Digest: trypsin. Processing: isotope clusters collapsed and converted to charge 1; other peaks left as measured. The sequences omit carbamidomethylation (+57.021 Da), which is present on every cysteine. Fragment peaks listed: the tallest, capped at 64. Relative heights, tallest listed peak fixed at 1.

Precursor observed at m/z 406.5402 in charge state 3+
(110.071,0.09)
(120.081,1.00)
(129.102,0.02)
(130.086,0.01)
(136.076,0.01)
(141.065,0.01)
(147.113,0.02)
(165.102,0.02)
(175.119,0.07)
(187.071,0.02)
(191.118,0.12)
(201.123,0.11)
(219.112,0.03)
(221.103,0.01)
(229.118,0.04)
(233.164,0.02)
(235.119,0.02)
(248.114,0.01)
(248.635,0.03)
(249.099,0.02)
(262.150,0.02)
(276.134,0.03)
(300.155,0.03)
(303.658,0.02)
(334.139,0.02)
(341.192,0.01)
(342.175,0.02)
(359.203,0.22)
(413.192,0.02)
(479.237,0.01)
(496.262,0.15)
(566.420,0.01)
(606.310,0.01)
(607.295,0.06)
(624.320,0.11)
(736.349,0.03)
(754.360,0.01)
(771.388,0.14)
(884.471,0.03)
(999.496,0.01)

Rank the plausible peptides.
#1 FADLFQHPSR, 99%

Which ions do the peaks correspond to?
* 175.119 = y1
* 262.150 = y2
* 359.203 = y3
* 496.262 = y4
* 248.635 = y4^2+
* 624.320 = y5
* 771.388 = y6
* 884.471 = y7
* 999.496 = y8
* 219.112 = b2
* 334.139 = b3
* 341.192 = y3-H2O
* 342.175 = y3-NH3
* 479.237 = y4-NH3
* 606.310 = y5-H2O
* 607.295 = y5-NH3
* 303.658 = y5-H2O^2+
* 754.360 = y6-NH3
* 191.118 = a2
* 187.071 = internal-AD
* 201.123 = internal-DL-CO
* 229.118 = internal-DL
* 235.119 = internal-HP
* 276.134 = internal-FQ
* 300.155 = internal-ADL
* 413.192 = internal-FQH
* 110.071 = H immonium
* 120.081 = F immonium

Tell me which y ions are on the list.
y1, y2, y3, y4, y5, y6, y7 and y8.